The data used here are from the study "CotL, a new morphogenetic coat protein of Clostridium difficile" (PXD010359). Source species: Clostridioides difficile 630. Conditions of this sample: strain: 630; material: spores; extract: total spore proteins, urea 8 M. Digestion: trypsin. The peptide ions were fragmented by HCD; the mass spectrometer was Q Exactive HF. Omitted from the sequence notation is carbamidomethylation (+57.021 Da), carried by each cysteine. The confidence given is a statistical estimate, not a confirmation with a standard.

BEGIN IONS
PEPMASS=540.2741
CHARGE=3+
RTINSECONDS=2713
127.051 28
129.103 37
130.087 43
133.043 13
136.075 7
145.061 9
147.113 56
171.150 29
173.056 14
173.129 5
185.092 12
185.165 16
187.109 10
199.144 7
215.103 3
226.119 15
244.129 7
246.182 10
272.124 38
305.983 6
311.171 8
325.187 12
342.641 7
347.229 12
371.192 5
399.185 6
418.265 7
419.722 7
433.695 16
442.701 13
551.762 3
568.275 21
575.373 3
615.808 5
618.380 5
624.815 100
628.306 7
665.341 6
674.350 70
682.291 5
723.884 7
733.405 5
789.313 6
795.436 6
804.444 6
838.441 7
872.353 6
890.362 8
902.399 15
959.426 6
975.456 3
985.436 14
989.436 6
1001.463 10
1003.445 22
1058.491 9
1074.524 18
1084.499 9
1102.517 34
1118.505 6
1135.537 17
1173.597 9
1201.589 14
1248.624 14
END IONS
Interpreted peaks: y1 147.113; y2 246.182; y3 347.229; y6 795.436; y10 1135.537; y10++ 568.275; y11 1248.624; y11++ 624.815; y12++ 674.350; y13++ 723.884; b2 173.056; b3 272.124; b4 371.192; y1-H2O 129.103; y1-NH3 130.087; y10-NH3 1118.505; y11-H2O++ 615.808; y12-H2O++ 665.341; a2 145.061; a3 244.129; int. VV-CO 171.150; int. DV-CO 187.109; int. VV 199.144; int. DV 215.103; imm(Y) 136.075
Match: GDVVIN[Ammonia-loss]GADRYETVK, 70%
Observed mass: 1617.800 Da